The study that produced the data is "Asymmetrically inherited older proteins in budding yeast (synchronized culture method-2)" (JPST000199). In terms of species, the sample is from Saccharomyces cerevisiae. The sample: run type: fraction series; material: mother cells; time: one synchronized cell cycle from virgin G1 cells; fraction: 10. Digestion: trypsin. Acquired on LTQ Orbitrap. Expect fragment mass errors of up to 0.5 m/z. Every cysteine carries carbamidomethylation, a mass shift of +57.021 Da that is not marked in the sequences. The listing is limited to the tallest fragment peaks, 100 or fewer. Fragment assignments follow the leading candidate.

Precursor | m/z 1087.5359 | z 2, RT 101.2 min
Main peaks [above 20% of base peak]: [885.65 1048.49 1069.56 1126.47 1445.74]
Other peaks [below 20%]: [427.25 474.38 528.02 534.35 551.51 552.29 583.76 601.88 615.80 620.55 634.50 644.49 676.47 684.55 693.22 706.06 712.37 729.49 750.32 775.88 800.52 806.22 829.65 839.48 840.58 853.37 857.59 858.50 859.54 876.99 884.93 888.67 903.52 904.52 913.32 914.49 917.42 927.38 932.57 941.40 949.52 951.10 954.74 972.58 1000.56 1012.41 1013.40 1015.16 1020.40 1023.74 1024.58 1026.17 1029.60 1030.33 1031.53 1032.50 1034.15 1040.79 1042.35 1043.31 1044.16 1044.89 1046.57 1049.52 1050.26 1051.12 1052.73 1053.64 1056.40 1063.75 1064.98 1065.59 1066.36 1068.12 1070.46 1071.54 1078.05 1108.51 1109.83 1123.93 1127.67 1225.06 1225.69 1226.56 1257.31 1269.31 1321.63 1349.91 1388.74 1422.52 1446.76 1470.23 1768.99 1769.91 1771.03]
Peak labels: 712.37 b7-NH3; 885.65 y16^2+; 932.57 b9-NH3; 949.52 b9; 951.10 y17^2+; 972.58 y8; 1000.56 y18^2+; 1012.41 y9-NH3; 1029.60 y9; 1031.53 b10-NH3; 1032.50 b10-NH3 13C; 1048.49 b10; 1049.52 b10 13C; 1108.51 y10-H2O; 1126.47 y10; 1127.67 y10 13C; 1225.69 y11; 1226.56 y11 13C; 1445.74 y13; 1446.76 y13 13C; 1769.91 y16; 1771.03 y16 13C
Suggested sequence: SSVMPNIGYVPGLTNNEYGR[Label:13C(6)]
Conf.: 0.99
Other candidates: n/a
Modifications: a heavy SILAC label on R20; Formula: C88[13C]6H146N26O31S; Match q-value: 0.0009; Source protein: Protein PAM1 (PAM1, P37304); Location: 624-643